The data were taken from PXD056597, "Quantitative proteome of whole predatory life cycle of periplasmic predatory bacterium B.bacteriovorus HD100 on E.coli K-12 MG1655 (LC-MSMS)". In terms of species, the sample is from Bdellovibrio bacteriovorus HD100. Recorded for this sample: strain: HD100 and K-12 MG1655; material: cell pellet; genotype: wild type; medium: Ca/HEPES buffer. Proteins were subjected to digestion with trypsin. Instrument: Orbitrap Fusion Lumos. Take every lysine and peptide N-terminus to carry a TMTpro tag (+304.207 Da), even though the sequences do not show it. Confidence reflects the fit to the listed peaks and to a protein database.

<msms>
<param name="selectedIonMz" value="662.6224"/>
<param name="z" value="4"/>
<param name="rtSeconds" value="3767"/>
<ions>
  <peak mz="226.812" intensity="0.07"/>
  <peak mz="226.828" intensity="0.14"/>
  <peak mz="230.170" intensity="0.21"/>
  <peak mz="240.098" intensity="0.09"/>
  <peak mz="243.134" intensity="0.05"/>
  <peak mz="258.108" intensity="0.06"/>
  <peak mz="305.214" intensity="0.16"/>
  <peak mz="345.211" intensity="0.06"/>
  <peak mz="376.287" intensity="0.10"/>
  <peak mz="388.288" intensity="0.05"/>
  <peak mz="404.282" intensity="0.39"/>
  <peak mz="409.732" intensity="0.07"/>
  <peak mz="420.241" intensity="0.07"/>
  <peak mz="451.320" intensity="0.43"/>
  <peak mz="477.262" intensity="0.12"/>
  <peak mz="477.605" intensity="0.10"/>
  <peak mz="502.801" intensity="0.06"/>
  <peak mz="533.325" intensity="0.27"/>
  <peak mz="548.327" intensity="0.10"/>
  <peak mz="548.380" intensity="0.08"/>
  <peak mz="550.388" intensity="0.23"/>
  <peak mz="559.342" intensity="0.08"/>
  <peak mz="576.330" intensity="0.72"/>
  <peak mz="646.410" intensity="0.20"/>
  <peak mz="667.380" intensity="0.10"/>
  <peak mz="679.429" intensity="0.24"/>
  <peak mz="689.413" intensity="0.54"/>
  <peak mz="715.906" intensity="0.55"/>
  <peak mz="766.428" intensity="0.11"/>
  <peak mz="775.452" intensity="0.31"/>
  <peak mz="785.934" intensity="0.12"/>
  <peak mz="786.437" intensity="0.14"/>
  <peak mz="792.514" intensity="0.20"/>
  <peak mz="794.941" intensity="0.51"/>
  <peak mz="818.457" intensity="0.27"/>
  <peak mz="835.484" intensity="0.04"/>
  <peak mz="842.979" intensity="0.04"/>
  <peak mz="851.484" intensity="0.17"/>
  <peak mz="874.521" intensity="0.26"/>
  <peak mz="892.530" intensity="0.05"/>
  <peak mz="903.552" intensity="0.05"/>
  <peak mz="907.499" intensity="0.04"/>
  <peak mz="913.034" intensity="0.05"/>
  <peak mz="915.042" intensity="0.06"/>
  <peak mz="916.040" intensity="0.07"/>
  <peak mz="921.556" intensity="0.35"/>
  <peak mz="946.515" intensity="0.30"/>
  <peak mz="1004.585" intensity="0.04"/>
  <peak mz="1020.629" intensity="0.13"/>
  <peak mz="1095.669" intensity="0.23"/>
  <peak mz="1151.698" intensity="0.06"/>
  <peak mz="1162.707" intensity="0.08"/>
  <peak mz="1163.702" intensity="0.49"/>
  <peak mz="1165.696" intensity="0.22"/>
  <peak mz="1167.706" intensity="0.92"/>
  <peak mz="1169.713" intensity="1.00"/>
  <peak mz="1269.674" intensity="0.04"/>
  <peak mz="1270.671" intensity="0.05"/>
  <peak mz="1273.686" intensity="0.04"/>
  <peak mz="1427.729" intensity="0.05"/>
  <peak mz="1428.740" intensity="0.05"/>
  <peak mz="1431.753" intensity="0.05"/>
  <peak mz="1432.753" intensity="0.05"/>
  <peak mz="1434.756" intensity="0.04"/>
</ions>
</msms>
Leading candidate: DGVIEQIGTPSEIYHRPK
Chance of being right: 99%
Chemical formula: C106[13C]14H193N27[15N]4O35
Calculated mass: 2646.4626 Da
Bonds covered: 13 of 17
Source protein: ABC-type maltose transport, ATP binding protein (malK, Q6MNM2)
Protein positions: 209-226
Taxon: Bdellovibrio bacteriovorus
Observed mass: 2646.460 Da
Order taken from the database: S11-E12, Y14-P17
Ions assigned: 305.21 (tag ion), 420.24 (b1), 451.32 (y1), 477.26 (b2), 477.61 (y9 3+), 502.80 (y5 2+), 559.34 (y6 2+), 576.33 (b3), 667.38 (y8 2+), 689.41 (b4), 715.91 (y9 2+), 766.43 (y10 2+), 785.93 (y11-H2O 2+), 786.44 (y11-H2O 2+ isotope), 794.94 (y11 2+), 818.46 (b5), 851.48 (y12 2+), 946.52 (b6), 1004.59 (y5)